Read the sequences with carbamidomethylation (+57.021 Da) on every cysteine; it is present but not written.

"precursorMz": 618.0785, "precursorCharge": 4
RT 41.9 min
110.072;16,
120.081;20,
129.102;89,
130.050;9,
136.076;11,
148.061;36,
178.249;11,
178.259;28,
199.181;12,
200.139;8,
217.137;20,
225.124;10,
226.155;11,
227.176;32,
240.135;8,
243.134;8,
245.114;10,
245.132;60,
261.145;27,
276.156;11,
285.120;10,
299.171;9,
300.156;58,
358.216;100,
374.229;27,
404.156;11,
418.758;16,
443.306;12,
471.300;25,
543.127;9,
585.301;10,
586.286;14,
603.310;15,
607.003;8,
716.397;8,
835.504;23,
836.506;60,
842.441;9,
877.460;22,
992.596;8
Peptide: NALKDAKNKLNDLEDALQQAKE 60% or something else 40%
Peak identities: 148.061: y1 | 877.460: b16(2+) | 603.310: y5 | 586.286: y5-17 | 276.156: y2 | 130.050: y1-18 | 299.171: b3 | 716.397: y6

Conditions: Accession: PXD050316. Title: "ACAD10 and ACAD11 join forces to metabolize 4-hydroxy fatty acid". Species of origin: Homo sapiens. Proteolysis: Glu-C. MS instrument: Orbitrap Fusion Lumos | fragmentation: HCD.